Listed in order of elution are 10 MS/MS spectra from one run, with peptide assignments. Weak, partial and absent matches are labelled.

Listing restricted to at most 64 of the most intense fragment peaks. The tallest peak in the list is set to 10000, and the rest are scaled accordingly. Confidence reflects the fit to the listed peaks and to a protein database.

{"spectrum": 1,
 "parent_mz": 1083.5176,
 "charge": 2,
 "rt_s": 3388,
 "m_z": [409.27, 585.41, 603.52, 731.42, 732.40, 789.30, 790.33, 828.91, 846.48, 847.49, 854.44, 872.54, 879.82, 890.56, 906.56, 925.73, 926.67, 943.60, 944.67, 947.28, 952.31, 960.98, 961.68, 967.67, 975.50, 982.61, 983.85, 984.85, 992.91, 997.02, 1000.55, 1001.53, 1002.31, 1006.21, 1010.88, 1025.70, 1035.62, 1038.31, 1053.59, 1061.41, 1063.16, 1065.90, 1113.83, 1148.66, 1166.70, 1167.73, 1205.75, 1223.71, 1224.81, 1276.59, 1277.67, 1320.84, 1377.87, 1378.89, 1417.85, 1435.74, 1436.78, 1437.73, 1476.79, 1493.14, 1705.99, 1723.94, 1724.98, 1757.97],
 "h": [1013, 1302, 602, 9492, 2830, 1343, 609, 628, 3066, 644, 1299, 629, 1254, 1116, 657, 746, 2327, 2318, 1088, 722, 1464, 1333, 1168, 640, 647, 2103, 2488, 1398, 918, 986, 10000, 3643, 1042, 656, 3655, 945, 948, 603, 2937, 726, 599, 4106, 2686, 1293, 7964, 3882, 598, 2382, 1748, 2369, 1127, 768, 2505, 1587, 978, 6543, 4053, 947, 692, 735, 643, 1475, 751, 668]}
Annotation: 409.27 y3 +YVK; 603.52 y5 +GH; 731.42 y7 +GA; 846.48 y8 +N[Deamidated]; 943.60 y9 +P; 1000.55 y10 +G; 1113.83 y11 +I; 1377.87 y13 +TY; 1476.79 y14 +V; 1723.94 y16 +SC[Carbamidomethyl]; 926.67 y18^2 +GA; 890.56 b9; 1053.59 b10 +Y; 1166.70 b11 +I; 1223.71 b12 +G; 1320.84 b13 +P; 1435.74 b14 +N[Deamidated]; 1757.97 b18; 1010.88 b20^2 +YV; 585.41 y5-H2O; 982.61 y10-H2O; 1705.99 y16-H2O; 872.54 b9-H2O; 1035.62 b10-H2O; 1148.66 b11-H2O; 1205.75 b12-H2O; 1417.85 b14-H2O; 732.40 y7 M+1; 847.49 y8 M+1; 944.67 y9 M+1; 1001.53 y10 M+1; 1167.73 b11 M+1; 1224.81 b12 M+1; 1378.89 y13 M+1; 1436.78 b14 M+1; 1724.98 y16 M+1
Candidate sequences: {"AKDGASC[Carbamidomethyl]VTYIGPN[Deamidated]GAGHYVK": 0.98}
Mass error: -0.2 ppm
Matched intensity: 74%
Measured neutral mass: 2165.021 Da

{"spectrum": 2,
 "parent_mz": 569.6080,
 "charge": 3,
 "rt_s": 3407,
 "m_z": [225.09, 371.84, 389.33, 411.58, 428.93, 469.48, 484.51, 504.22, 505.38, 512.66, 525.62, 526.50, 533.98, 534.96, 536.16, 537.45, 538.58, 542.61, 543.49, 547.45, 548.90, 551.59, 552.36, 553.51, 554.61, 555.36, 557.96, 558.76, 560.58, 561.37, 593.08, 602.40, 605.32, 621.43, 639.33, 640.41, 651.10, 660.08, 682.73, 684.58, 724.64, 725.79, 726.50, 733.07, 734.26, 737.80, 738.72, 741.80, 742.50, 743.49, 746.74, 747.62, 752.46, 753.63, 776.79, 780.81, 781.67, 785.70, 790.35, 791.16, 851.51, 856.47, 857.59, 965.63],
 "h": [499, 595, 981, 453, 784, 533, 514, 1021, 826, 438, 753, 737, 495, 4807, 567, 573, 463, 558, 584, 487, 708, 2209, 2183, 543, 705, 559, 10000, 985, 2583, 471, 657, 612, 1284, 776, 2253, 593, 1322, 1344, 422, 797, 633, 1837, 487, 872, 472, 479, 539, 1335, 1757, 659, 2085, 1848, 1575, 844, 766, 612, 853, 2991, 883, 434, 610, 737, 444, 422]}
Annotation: 389.33 y4; 504.22 y5 +N[Deamidated]; 605.32 y6 +T; 742.50 y7 +H; 856.47 y8 +N; 428.93 y8^2; 534.96 y10^2 +LV; 684.58 y13^2 +IAD; 741.80 y14^2 +D; 785.70 y15^2 +S; 225.09 b2 +HS; 639.33 b6; 851.51 b8 +LV; 965.63 b9 +N; 602.40 b11^2 +HT; 660.08 b12^2 +N[Deamidated]; 733.07 y14-H2O^2; 651.10 b12-H2O^2; 752.46 b7 or b14^2; 640.41 b6 M+1; 857.59 y8 M+1
Candidate sequences: {"HSDIADLVNHTN[Deamidated]GQGK": 0.98}
Mass error: +0.1 ppm
Matched intensity: 38%
Measured neutral mass: 1705.802 Da

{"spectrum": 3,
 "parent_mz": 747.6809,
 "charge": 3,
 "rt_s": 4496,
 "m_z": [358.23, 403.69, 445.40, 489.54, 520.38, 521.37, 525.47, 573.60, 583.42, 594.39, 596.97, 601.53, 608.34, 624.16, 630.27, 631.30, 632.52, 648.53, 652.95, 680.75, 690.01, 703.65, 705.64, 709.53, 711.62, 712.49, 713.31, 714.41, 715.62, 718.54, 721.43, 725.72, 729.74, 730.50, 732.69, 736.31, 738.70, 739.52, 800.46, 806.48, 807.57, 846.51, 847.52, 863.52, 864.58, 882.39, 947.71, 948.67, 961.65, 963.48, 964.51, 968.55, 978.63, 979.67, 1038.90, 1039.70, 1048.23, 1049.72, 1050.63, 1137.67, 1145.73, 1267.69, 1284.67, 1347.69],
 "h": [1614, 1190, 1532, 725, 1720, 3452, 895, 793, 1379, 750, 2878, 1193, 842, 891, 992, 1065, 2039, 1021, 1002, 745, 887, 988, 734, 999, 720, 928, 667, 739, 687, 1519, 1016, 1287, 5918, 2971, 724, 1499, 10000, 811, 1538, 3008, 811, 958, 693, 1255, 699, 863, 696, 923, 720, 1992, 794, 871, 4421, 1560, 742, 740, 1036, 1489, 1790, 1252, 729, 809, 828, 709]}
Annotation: 445.40 y4; 608.34 y5 +Y; 806.48 y7 +PT; 863.52 y8 +G; 978.63 y9 +N[Deamidated]; 1049.72 y10 +A; 525.47 y10^2; 721.43 y13^2 +YND; 800.46 b7; 963.48 b8 +Y; 596.97 b10^2 +ND; 632.52 b11^2 +A; 690.01 b12^2 +N[Deamidated]; 718.54 b13^2 +G; 1048.23 b19^2; 846.51 y8-NH3; 712.49 y13-H2O^2; 520.38 b5-H2O; 709.53 y6 or b13-H2O^2; 807.57 y7 M+1; 864.58 y8 M+1; 964.51 b8 M+1; 979.67 y9 M+1
Candidate sequences: {"VTHISMMYNDAN[Deamidated]GPTYQAVK": 0.98}
Mass error: -1.5 ppm
Matched intensity: 38%
Measured neutral mass: 2240.021 Da

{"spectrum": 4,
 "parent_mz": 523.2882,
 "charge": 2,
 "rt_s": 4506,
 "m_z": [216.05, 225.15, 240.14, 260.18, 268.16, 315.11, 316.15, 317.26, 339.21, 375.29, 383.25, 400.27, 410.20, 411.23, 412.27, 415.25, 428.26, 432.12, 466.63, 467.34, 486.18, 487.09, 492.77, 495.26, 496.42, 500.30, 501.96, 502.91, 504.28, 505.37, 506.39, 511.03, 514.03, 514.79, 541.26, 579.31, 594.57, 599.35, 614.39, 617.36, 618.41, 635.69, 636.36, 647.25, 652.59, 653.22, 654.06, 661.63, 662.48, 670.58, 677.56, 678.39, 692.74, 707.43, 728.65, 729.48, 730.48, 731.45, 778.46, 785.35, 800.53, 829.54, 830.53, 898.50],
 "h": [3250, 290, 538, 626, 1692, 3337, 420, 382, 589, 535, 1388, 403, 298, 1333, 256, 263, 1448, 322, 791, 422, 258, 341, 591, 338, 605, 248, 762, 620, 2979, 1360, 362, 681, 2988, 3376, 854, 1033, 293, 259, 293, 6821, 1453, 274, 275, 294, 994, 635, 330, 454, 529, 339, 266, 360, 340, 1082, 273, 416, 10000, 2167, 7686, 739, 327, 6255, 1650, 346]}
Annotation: 432.12 y4; 579.31 y5 +F; 707.43 y6 +Q; 778.46 y7 +A; 268.16 b2 +[Delta:H(2)C(2)]-LQ; 339.21 b3 +A; 467.34 b4 +Q; 614.39 b5 +F; 729.48 b6 +D; 800.53 b7 +A; 415.25 y4-NH3; 240.14 a2
Candidate sequences: {"[Delta:H(2)C(2)]-LQAQFDAVK": 0.85, "something else": 0.15}
Mass error: +1.4 ppm
Matched intensity: 18%
Measured neutral mass: 1044.562 Da

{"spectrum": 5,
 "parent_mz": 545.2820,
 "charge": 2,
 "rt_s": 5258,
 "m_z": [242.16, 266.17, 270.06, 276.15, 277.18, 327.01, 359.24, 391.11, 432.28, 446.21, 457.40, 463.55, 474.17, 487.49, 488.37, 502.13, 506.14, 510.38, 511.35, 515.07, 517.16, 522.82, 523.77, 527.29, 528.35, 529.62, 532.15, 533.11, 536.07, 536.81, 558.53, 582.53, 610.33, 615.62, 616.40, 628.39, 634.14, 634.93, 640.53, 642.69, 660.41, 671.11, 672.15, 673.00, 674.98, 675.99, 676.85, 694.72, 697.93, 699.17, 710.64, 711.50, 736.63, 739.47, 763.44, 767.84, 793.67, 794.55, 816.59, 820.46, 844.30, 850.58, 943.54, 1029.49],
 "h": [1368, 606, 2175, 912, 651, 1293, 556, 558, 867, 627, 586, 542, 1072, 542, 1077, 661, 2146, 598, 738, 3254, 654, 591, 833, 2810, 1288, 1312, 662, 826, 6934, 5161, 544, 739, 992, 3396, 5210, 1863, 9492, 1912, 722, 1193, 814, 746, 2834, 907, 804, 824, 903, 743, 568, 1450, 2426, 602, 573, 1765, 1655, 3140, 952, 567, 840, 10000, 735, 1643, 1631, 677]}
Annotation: 359.24 y3 +LVK; 488.37 y4 +E; 616.40 y5 +Q; 763.44 y6 +F; 820.46 y7 +G; 270.06 b2 +[Delta:H(2)C(2)]-NE; 327.01 b3 +G; 474.17 b4 +F; 844.30 b7 +QEL; 943.54 b8 +V; 242.16 a2; 446.21 a4; 536.07 precursor-H2O^2
Candidate sequences: {"[Delta:H(2)C(2)]-NEGFQELVK": 0.85, "something else": 0.15}
Mass error: -0.7 ppm
Matched intensity: 32%
Measured neutral mass: 1088.549 Da

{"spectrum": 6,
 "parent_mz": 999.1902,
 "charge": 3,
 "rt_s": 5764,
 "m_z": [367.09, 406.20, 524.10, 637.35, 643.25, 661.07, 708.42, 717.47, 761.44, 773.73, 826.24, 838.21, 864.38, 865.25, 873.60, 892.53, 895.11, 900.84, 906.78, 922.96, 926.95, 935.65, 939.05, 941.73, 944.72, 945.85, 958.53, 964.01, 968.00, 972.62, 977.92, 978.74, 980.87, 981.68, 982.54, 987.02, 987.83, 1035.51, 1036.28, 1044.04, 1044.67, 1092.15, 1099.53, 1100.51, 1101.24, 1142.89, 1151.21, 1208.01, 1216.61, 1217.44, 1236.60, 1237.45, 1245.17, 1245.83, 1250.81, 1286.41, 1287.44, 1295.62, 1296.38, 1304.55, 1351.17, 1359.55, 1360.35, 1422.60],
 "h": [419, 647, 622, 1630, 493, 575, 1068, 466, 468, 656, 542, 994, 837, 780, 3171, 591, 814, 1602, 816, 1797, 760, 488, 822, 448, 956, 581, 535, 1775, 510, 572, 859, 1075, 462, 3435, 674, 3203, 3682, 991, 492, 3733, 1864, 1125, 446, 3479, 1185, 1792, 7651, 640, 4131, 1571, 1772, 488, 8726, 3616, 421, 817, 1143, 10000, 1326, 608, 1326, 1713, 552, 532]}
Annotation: 637.35 y5; 717.47 y12^2; 838.21 y14^2 +QI; 873.60 y15^2 +A; 922.96 y16^2 +V; 987.02 y17^2 +Q; 1044.04 y18^2 +N; 1100.51 y19^2 +L; 1151.21 y20^2 +T; 1245.17 y22^2 +GM; 1295.62 y23^2 +T; 864.38 y23^3; 1359.55 y24^2 +Q; 406.20 b3 +YNQ; 892.53 b8-NH3; 1304.55 b12-NH3; 1216.61 y21^2 or y10-H2O; 1351.17 y24-NH3^2 or y24-H2O^2
Candidate sequences: {"YNQTGMTLNQVAQIQAGLQYK[Label:13C(6)15N(2)]PQVQR[Label:13C(6)15N(4)]": 0.50, "YNQTGMTLNQVAQLQAGLQYK[Label:13C(6)15N(2)]PQVQR[Label:13C(6)15N(4)]": 0.50}
The I/L forms fit the peaks equally well.
Measured neutral mass: 2994.549 Da

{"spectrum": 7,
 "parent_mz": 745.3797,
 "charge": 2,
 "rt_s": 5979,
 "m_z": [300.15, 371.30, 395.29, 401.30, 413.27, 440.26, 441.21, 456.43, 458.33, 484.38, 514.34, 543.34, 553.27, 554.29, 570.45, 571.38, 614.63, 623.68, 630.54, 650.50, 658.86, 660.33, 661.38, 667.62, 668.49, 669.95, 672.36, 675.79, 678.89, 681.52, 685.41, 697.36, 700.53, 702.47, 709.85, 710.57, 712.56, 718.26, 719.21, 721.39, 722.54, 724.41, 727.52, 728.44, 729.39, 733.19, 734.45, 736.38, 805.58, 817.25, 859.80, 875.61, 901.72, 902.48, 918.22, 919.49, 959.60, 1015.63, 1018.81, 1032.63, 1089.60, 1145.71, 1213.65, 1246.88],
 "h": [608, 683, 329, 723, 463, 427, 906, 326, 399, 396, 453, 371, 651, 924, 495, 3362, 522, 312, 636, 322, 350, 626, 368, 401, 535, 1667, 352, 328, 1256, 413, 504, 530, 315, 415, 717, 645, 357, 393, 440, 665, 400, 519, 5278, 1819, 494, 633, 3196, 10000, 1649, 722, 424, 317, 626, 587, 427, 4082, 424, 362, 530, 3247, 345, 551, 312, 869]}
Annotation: 300.15 y2 +R[Label:13C(6)15N(4)]D; 401.30 y3 +T; 514.34 y4 +L; 734.45 y6 +YG; 805.58 y7 +A; 919.49 y8 +N; 1032.63 y9 +L; 1145.71 y10 +I; 1246.88 y11 +T; 681.52 y12^2 +D; 458.33 b4; 685.41 b6 +LN; 1089.60 b10; 678.89 b12^2 +TR[Label:13C(6)15N(4)]; 1015.63 y9-NH3; 440.26 b4-H2O; 441.21 b4-NH3; 668.49 b6-NH3; 959.60 b9-NH3; 669.95 b12-H2O^2; 543.34 a5; 554.29 b5-NH3 or y5-NH3; 571.38 y5 or b5; 736.38 precursor-H2O^2
Candidate sequences: {"QDTILNAYGLTR[Label:13C(6)15N(4)]D": 0.99}
Mass error: +0.0 ppm
Matched intensity: 60%
Measured neutral mass: 1488.745 Da

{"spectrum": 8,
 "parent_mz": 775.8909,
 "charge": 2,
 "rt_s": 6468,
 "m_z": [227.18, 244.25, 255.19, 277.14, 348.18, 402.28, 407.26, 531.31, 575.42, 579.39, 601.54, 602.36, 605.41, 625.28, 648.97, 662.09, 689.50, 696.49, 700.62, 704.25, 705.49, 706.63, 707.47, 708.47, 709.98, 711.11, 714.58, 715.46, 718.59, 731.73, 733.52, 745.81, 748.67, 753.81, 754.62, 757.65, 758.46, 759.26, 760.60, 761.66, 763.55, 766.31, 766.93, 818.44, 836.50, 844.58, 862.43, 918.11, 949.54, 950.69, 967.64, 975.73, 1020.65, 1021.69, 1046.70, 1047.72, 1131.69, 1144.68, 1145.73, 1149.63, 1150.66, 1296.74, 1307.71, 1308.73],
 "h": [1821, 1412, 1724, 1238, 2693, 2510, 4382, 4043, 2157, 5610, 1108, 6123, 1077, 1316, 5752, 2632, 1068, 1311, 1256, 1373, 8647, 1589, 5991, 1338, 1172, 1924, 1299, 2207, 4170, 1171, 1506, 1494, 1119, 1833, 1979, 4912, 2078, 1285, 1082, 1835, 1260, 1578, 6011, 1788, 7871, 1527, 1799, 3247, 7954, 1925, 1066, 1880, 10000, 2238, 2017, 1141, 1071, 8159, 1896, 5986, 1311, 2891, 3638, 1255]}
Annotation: 244.25 y2 +PK; 407.26 y3 +Y; 579.39 y5 +GD; 707.47 y6 +K; 836.50 y7 +E; 949.54 y8 +I; 1020.65 y9 +A; 1149.63 y10 +E; 575.42 y10^2; 1296.74 y11 +F; 648.97 y11^2; 705.49 y12^2 +L; 255.19 b2 +[Delta:H(2)C(2)]-DL; 402.28 b3 +F; 531.31 b4 +E; 602.36 b5 +A; 715.46 b6 +I; 844.58 b7 +E; 1144.68 b10 +KGD; 1307.71 b11 +Y; 818.44 y7-H2O; 1131.69 y10-H2O; 227.18 a2 or y2-NH3; 766.93 precursor-H2O^2; 708.47 y6 M+1; 950.69 y8 M+1; 1021.69 y9 M+1; 1145.73 b10 M+1; 1150.66 y10 M+1; 1308.73 b11 M+1
Candidate sequences: {"[Delta:H(2)C(2)]-DLFEAIEKGDYPK": 0.90}
Mass error: +0.5 ppm
Matched intensity: 67%
Measured neutral mass: 1549.767 Da

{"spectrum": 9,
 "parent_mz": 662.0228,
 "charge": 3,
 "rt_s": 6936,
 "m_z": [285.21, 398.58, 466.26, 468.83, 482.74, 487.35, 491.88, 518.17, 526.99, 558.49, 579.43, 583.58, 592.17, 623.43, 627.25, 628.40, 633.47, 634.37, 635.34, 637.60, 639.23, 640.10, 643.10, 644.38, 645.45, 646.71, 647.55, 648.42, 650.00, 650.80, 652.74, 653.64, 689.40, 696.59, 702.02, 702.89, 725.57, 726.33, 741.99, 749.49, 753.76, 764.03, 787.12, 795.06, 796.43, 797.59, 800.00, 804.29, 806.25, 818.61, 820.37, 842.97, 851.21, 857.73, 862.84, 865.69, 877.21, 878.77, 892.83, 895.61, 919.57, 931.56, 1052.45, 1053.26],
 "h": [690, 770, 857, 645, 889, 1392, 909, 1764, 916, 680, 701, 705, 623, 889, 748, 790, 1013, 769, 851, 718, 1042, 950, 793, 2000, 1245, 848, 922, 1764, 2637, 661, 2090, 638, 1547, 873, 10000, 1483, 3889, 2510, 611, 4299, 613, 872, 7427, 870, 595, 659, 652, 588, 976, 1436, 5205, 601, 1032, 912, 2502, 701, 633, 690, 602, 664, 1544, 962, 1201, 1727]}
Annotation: 487.35 y4; 558.49 y5 +A; 689.40 y6 +M; 818.61 y7 +E; 931.56 y8 +I; 466.26 y8^2; 725.57 b8; 796.43 b9 +A; 895.61 b10 +V; 491.88 b11^2 +S; 648.42 b14^2 +AIE; 749.49 b16^2 +MA; 862.84 b18^2 +NL; 919.57 b19^2 +L; 482.74 b11-H2O^2
Candidate sequences: {"[Delta:H(2)C(2)]-AGNKGAEAAVSAIEMANLLK": 0.70, "something else": 0.30}
Measured neutral mass: 1983.047 Da

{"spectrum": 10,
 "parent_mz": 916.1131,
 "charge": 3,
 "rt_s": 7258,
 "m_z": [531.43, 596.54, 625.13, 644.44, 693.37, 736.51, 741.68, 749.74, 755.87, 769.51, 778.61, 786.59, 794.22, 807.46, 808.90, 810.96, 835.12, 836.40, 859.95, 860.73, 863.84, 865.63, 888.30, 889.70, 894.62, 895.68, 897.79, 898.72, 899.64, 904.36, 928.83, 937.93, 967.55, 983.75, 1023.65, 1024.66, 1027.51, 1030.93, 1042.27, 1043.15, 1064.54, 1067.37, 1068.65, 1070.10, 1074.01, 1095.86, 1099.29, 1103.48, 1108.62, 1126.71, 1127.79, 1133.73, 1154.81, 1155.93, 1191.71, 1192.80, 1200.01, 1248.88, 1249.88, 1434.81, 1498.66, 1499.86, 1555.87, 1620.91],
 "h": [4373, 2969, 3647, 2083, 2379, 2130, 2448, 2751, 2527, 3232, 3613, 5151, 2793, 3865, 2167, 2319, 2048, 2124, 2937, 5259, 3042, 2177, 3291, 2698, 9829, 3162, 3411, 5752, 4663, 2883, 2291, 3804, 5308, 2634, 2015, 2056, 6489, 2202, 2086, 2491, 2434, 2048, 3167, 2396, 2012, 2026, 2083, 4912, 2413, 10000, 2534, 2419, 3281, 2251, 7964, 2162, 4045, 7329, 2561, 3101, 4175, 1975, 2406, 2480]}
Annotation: 531.43 y4; 644.44 y5 +L; 807.46 y6 +Y; 894.62 y7 +S; 1023.65 y8 +E; 1191.71 y10 +PA; 596.54 y10^2; 1248.88 y11 +G; 625.13 y11^2; 1620.91 y15; 810.96 y15^2; 860.73 y16^2 +V; 1042.27 y19^2 +SYL; 1200.01 y22^2 +ADE; 1027.51 b8; 1126.71 b9 +V; 693.37 b12^2 +GSD; 1498.66 b13 +L; 1555.87 b14 +G; 778.61 b14^2; 1043.15 b19-H2O^2; 1108.62 b20^2 or b9-H2O; 895.68 y7 M+1; 1127.79 b9 M+1; 1192.80 y10 M+1; 1249.88 y11 M+1; 1499.86 b13 M+1
Candidate sequences: {"[Carbamidomethyl]-YKADESYLVGSDLGPAESYLNIER": 0.25, "YK[Carbamidomethyl]ADESYLVGSDLGPAESYLNIER": 0.25, "YKADE[Carbamidomethyl]SYLVGSDLGPAESYLNIER": 0.15, "YKAD[Carbamidomethyl]ESYLVGSDLGPAESYLNIER": 0.10, "something else": 0.25}
The fragments leave the site open.
Measured neutral mass: 2745.317 Da

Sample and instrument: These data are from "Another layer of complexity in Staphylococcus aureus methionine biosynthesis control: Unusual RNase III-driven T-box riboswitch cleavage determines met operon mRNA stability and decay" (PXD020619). Sampled organism(s): Staphylococcus aureus subsp. aureus str. Newman. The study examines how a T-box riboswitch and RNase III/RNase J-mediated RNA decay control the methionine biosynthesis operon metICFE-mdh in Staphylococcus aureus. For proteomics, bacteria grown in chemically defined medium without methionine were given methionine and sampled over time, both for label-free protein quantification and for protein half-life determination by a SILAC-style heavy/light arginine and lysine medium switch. Digestion of the proteins employed trypsin. The fragmentation method was CID. The fragment scans are low resolution (about ±0.5 m/z).